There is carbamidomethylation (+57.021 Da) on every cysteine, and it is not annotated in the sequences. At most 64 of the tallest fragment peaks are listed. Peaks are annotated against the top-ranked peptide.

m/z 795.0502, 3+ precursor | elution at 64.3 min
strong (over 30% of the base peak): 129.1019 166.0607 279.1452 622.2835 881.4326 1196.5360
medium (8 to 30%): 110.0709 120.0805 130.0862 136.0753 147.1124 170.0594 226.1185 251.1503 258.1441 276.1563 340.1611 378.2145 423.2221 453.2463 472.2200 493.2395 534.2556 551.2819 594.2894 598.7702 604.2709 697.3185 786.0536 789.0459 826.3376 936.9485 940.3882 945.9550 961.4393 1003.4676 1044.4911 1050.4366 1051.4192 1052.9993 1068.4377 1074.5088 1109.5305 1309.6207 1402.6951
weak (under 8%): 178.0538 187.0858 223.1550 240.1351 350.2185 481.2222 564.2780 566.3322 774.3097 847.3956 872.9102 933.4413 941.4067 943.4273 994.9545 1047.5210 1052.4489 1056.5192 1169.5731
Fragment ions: [(110.07, "immonium H"), (120.08, "immonium F"), (129.10, "y1-H2O"), (130.09, "y1-NH3"), (147.11, "y1"), (166.06, "b1"), (226.12, "internal PQ"), (251.15, "a2"), (258.14, "y2-H2O"), (276.16, "y2"), (279.15, "b2"), (340.16, "internal PQN"), (350.22, "a3"), (378.21, "b3"), (423.22, "y3"), (453.25, "internal PQNL"), (472.22, "b8-H2O(2+)"), (481.22, "b8(2+)"), (493.24, "b4"), (534.26, "y4-NH3"), (551.28, "y4"), (566.33, "internal PQNLI"), (594.29, "a5"), (598.77, "y9(2+)"), (604.27, "b5-H2O"), (622.28, "b5"), (789.05, "p-H2O(3+)"), (826.34, "y6"), (847.40, "b7"), (872.91, "y14-NH3(2+)"), (881.43, "y14(2+)"), (933.44, "a8"), (936.95, "y15-H2O(2+)"), (940.39, "y7"), (943.43, "b8-H2O"), (945.96, "y15(2+)"), (961.44, "b8"), (994.95, "y16-NH3(2+)"), (1003.47, "y16(2+)"), (1044.49, "y17-NH3(2+)"), (1050.44, "y8-H2O"), (1051.42, "y8-NH3"), (1053.00, "y17(2+)"), (1056.52, "b9-H2O"), (1068.44, "y8"), (1074.51, "b9"), (1109.53, "y18(2+)"), (1196.54, "y9"), (1309.62, "y10")]
Interpretation: (fo)-HLVDEPQNLIKQNCDQFEK
Confidence: 90%
Calculated monoisotopic mass: 2382.1274 Da
Precursor error: +0.6 ppm
Intensity explained: 89%
Bonds covered: 16 of 18
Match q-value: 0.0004
Taxon: Bos taurus
Residues whose order the peaks leave open: P6-Q7, C14-D15

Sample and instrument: The specimen is from Mus musculus. Recorded for this sample: material: keratinocytes; genotype: Cre-inducible TurboID-MAP3K1 transgenic. Enzyme used for proteolysis: trypsin. Run on Orbitrap Eclipse, fragmented with HCD.